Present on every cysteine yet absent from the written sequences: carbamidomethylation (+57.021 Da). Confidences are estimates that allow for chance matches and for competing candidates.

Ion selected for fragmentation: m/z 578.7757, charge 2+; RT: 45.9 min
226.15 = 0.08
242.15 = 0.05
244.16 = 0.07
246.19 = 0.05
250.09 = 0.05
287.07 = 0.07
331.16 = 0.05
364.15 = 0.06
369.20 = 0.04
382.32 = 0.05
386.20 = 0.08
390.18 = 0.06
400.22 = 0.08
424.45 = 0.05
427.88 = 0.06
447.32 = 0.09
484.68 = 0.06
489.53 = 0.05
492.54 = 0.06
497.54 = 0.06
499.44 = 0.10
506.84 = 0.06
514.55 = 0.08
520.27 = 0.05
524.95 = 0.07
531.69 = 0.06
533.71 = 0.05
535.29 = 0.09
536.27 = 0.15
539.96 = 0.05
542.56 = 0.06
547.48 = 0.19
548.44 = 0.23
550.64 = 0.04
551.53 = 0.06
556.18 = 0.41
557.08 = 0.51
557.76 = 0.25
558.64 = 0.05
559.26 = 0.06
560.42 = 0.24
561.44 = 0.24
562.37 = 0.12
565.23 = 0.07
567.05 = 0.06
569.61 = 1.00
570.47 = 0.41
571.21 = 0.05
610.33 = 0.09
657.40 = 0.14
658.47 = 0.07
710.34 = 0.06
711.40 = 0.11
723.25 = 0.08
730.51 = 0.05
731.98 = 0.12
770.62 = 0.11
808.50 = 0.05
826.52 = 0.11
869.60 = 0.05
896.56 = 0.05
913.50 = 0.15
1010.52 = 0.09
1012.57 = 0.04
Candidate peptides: {"[+43.0058]-TVSDTYSNVK": 0.90}
PTMs: carbamylation on the N-terminus | Bonds covered: 8 of 9 | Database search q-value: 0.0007 | Protein match: Uncharacterized protein YjcM (yjcM, O31635) | Protein positions: 332-341 | Taxon: Bacillus subtilis | Observed mass: 1155.537 Da | Order taken from the database: S7-N8
What each peak is:
| m/z | ion |
|---|---|
| 226.15 | b2-H2O |
| 244.16 | b2 |
| 246.19 | y2 |
| 331.16 | b3 |
| 447.32 | y4 |
| 506.84 | y9²⁺ |
| 569.61 | p-H2O²⁺ |
| 610.33 | y5 |
| 710.34 | b6 |
| 711.40 | y6 |
| 808.50 | y7-H2O |
| 826.52 | y7 |
| 896.56 | y8-NH3 |
| 913.50 | y8 |
| 1010.52 | b9 |
| 1012.57 | y9 |

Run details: The sample was prepared from Bacillus subtilis subsp. subtilis str. 168. Recorded for this sample: strain: 168 trp+; material: cells; extract: Lys-C digest; method: LTQ Orbitrap Elite, CID. The technique used to fragment the peptides was CID. Fragments were measured at unit resolution, so match them within 0.5 m/z.